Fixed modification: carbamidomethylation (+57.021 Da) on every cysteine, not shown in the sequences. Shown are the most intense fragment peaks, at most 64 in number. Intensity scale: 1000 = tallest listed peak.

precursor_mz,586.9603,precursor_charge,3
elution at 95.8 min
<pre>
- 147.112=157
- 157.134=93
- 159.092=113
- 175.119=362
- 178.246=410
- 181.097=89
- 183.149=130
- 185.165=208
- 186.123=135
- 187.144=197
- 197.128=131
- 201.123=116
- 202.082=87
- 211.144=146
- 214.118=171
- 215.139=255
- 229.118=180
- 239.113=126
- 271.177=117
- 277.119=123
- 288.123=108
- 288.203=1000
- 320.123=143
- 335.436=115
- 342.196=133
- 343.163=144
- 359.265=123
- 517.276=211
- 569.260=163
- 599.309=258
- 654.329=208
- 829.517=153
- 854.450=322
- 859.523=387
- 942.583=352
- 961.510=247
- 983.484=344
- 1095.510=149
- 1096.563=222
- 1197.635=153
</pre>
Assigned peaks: 175.119 -> y1, 320.123 -> b3, 343.163 -> int. LND, 517.276 -> y4, 599.309 -> y10 2+, 654.329 -> y5, 854.450 -> y7, 983.484 -> y8, 1096.563 -> y9, 1197.635 -> y10
Candidate: DGFELTIESLHLNDR
Match probability: 99%
Modified residues: none; Precursor mass error: +0.4 ppm; Share of listed intensity explained: 29%; Cleavages seen: 8 of 14; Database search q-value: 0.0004; Protein match: Phosphatidylinositol transfer protein N-terminal domain-containing protein (g.16033, A0A1B6ER29); Location: 130-144; Measured neutral mass: 1757.859 Da; Residues whose order the peaks leave open: D1-F3, E4-L5, S9-L10, L12-D14

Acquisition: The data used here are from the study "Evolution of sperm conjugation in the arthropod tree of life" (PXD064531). Conditions of this sample: organism: Cuerna striata; material: spermatostyles (pooled from several males); extract: SDS-PAGE gel slice, in-gel tryptic digest; fraction: gel slice 3. Proteolysis was carried out with trypsin. Tandem mass spectra were obtained on Orbitrap Fusion Lumos.